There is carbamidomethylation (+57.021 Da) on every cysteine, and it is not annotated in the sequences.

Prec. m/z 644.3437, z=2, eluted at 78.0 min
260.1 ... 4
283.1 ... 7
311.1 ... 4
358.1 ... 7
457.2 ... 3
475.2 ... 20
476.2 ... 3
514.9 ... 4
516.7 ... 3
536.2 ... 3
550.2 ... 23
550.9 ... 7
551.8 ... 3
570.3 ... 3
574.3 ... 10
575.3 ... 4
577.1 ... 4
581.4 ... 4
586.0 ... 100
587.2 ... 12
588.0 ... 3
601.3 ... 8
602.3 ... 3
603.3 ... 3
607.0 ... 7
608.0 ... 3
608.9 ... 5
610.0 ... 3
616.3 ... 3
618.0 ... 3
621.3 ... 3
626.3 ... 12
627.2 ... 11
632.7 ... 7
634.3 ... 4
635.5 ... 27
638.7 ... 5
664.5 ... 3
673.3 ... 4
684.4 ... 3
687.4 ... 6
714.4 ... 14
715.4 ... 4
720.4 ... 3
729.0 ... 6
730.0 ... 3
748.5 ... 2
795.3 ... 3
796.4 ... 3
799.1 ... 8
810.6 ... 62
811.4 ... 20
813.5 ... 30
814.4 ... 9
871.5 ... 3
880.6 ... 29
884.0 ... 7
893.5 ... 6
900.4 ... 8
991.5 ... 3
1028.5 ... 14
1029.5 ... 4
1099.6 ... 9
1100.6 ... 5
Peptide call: QELTEIVSGAAAV
Posterior probability: 0.99
Chemical formula: C55H94N14O21
Mass error: +0.8 ppm
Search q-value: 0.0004
Species: Escherichia coli
Assigned peaks:
* 260.1 = y3
* 475.2 = y6
* 574.3 = y7
* 687.4 = y8
* 601.3 = b5
* 714.4 = b6
* 813.5 = b7
* 900.4 = b8
* 1028.5 = b10
* 1099.6 = b11
* 457.2 = y6-H2O
* 795.3 = b7-H2O
* 635.5 = precursor-H2O²⁺
* 476.2 = y6 M+1
* 575.3 = y7 M+1
* 602.3 = b5 M+1
* 715.4 = b6 M+1
* 814.4 = b7 M+1
* 1029.5 = b10 M+1
* 1100.6 = b11 M+1

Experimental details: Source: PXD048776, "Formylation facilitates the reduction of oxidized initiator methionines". The sample material stems from Escherichia coli. The sample: method: C18 nanoLC, Orbitrap Fusion Lumos, positive mode, DDA CID. enzyme=trypsin. Acquired with CID fragmentation. Fragment masses are of low resolution, good to about 0.5 m/z.